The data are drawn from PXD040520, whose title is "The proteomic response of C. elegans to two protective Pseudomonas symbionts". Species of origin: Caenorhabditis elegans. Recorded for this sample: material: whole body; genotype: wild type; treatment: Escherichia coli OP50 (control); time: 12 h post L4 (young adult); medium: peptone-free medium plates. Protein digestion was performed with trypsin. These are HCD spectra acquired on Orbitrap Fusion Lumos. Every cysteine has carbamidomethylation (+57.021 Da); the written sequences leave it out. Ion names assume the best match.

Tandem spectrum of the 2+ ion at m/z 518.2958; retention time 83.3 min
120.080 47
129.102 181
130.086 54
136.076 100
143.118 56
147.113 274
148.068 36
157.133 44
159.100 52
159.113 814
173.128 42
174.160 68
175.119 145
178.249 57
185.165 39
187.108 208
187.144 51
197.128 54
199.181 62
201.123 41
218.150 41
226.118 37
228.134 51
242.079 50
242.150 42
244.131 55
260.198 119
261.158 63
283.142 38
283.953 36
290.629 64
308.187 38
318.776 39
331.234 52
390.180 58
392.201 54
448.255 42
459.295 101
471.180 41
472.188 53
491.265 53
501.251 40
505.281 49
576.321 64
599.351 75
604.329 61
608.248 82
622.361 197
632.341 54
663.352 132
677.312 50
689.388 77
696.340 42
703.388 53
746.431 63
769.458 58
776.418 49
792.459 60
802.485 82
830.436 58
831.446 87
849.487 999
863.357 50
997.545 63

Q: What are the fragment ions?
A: y1 (147.113); y2 (218.150); y3 (331.234); y5 (459.295); y6 (622.361); y8 (792.459); y9 (849.487); b2 (187.108); b3 (244.131); y1-H2O (129.102); y1-NH3 (130.086); y2-NH3 (201.123); b3-H2O (226.118); b4-H2O (283.142); a2 (159.113); int(GGL) (228.134); int(GAL) (242.150); immonium Y (136.076)

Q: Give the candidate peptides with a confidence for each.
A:
1) SVGGLYGALAK [99%]

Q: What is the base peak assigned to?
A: The ion at m/z 849.487 is y9, corresponding to the last 9 residues (GGLYGALAK), charge 1+.